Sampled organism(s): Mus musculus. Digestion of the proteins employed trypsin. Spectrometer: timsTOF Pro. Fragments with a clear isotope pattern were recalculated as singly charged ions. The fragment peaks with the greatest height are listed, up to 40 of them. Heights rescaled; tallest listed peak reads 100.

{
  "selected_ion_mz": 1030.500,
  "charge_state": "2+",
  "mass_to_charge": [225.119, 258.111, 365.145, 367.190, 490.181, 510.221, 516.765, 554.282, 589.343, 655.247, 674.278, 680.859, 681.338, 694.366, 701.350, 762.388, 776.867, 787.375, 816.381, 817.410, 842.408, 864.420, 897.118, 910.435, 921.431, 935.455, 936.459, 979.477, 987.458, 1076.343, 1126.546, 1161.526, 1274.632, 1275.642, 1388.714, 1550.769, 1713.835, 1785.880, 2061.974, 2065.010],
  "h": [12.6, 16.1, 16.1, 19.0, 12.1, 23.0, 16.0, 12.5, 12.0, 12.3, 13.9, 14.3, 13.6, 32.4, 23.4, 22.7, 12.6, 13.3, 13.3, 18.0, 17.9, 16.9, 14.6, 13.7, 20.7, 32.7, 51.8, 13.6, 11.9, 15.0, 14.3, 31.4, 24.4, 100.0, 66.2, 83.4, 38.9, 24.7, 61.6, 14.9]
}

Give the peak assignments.
b12 1550.77, b13 1713.84, b7 935.46, b11++ 694.37, b9 1161.53, b10 1274.63, b5 701.35, y4 510.22, b6 864.42, y2-H2O 258.11, b8++ 516.77, b4 554.28

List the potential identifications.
{"RHPYFYAPELLYYAEQ": "confident, 99%"}

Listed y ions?
y4.